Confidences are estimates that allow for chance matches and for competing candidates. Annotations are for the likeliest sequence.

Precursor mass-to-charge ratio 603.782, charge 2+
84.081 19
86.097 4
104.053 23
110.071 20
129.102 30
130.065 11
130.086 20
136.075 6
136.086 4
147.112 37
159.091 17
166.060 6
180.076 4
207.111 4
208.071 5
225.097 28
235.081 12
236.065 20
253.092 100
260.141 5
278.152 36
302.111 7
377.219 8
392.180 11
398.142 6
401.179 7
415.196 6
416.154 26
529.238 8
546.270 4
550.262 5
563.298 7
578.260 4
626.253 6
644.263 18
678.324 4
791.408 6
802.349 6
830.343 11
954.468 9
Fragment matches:
| m/z | ion |
|---|---|
| 253.092 | b2 |
| 147.112 | y1 |
| 278.152 | y2 |
| 129.102 | y1-H2O |
| 225.097 | a2 |
| 416.154 | b3 |
| 104.053 | imm(M) |
| 110.071 | imm(H) |
| 130.086 | y1-NH3 |
| 84.081 | imm(K-NH3) |
| 644.263 | b5 |
| 159.091 | imm(W) |
| 235.081 | b2-H2O |
| 830.343 | b6 |
| 392.180 | internal YLD |
| 954.468 | y7 |
| 377.219 | y3 |
| 529.238 | b4 |
| 563.298 | y4 |
| 302.111 | internal DW |
| 401.179 | internal DWV |
| 415.196 | internal LDW |
| 802.349 | a6 |
| 626.253 | b5-H2O |
| 791.408 | y6 |
| 136.075 | imm(Y) |
| 398.142 | b3-H2O |
| 260.141 | y2-H2O |
| 678.324 | y5 |
| 546.270 | y8++ |
| 578.260 | internal YLDW |
| 86.097 | imm(L/I) |
ID: DHYLDWVMK
Estimated confidence: 0.99
Also possible: nothing close
Modified residues: none
Calculated mass: 1205.5539 Da
Explained intensity: 89%
Protein: Gamma-glutamylcyclotransferase (NITMOv2_1740, A0A0K2GB37)
Observed mass: 1205.549 Da

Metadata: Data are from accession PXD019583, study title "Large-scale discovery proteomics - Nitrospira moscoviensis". Taxon: Nitrospira moscoviensis. Deep discovery proteomics of the nitrite-oxidizing bacterium Nitrospira moscoviensis grown on nitrite in a membrane bioreactor, to confirm expression of a genome-scale metabolic model. A soluble/whole-cell protein digest was split into 8 high pH reversed-phase fractions, and a membrane protein fraction was digested with five protease schemes; each was injected in duplicate. Sample conditions: run type: fraction series; strain: M-1; genome: NZ_CP011801.1; material: cells; medium: NOB mineral salts medium with nitrite; setting: membrane bioreactor, steady state; extract: soluble protein fraction, high pH reversed-phase fractionated; fraction: high pH fraction 5. Protease for the digest: trypsin. Acquired on Q Exactive.